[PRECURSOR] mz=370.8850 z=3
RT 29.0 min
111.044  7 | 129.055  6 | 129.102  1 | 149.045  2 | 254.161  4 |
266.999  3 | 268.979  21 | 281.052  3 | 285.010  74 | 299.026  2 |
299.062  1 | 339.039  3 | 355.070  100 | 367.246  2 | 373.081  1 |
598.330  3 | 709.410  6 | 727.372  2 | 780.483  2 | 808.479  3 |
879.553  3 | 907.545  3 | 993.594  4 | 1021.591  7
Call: RPIEGRVVNA
Assignment confidence: 0.90
Formula: C47H83N17O14
Calculated mass: 1109.6305 Da
Precursor mass error: +2.4 ppm
Bond coverage: 6 of 9
Residues the ladder does not order: R1-P2, E4-R6
Explained peaks:
254.161  b2
367.246  b3
598.330  y6-NH3
709.410  b6
727.372  y7-NH3
780.483  a7
808.479  b7
879.553  a8
907.545  b8
993.594  a9
1021.591  b9

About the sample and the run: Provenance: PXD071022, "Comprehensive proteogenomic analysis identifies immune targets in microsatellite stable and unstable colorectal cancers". The sample was sourced from Homo sapiens. Recorded for this sample: material: primary tumor tissue (large intestine); clinical group: mucinous adenocarcinoma; extract: HLA class I peptides (W6/32 immunoprecipitation). The experiment did not involve protease digestion of the sample. Measurements were performed with Orbitrap Ascend as the instrument.